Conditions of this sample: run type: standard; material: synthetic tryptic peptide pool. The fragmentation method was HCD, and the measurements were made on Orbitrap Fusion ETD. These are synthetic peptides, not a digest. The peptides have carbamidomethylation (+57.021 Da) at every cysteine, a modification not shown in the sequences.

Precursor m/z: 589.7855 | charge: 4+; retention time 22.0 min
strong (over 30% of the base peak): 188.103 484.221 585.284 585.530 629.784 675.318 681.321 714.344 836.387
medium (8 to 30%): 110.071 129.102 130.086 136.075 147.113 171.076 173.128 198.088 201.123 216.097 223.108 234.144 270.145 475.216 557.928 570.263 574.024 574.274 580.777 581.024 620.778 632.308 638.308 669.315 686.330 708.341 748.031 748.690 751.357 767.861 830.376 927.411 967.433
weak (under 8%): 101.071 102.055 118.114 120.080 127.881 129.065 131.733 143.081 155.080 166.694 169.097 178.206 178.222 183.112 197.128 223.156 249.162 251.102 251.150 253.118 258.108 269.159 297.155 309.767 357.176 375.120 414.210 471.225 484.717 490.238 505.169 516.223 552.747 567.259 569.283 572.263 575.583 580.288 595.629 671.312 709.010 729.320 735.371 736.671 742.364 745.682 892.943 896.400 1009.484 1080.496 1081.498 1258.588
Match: NTVEQLHYIPGHHTCYTASK, 99%
Monoisotopic mass: 2355.1066 Da
Precursor error: +2.7 ppm
Share of listed intensity explained: 68%
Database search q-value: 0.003
Termini: one end was not made by the enzyme
Order not fixed by the main ion series: P10-G11, Y16-A18
Peaks accounted for: y1 +K = 147.113, y2 +S = 234.144, y5 +YTA = 569.283, y6 +C = 729.320, y7 +T = 830.376, y8 +H = 967.433, y8^2 = 484.221, y9^2 +H = 552.747, y11 +PG = 1258.588, y11^2 = 629.784, y12^2 +I = 686.330, y13^2 +Y = 767.861, y14^2 +H = 836.387, y14^3 = 557.928, y15^2 +L = 892.943, y15^3 = 595.629, y16^3 +Q = 638.308, y17^3 +E = 681.321, y18^3 +V = 714.344, y19^3 +T = 748.031, b2 +NT = 216.097, b5 +VEQ = 572.263, b18^3 = 708.341, y1-H2O = 129.102, y1-NH3 = 130.086, y8-H2O^2 = 475.216, y11-H2O^2 = 620.778, b2-H2O = 198.088, b3-H2O = 297.155, b8-NH3^2 = 484.717, a2 = 188.103, prec-H2O^4 = 585.284, prec-NH3^4 = 585.530, int PG = 155.080, int TV-CO = 173.128, int TV-H2O = 183.112, int TV = 201.123, int LH-CO = 223.156, int LH = 251.150, int EQ = 258.108, int VEQ = 357.176, int LHY = 414.210, immonium Q = 101.071, immonium E = 102.055, immonium H = 110.071, immonium Y = 136.075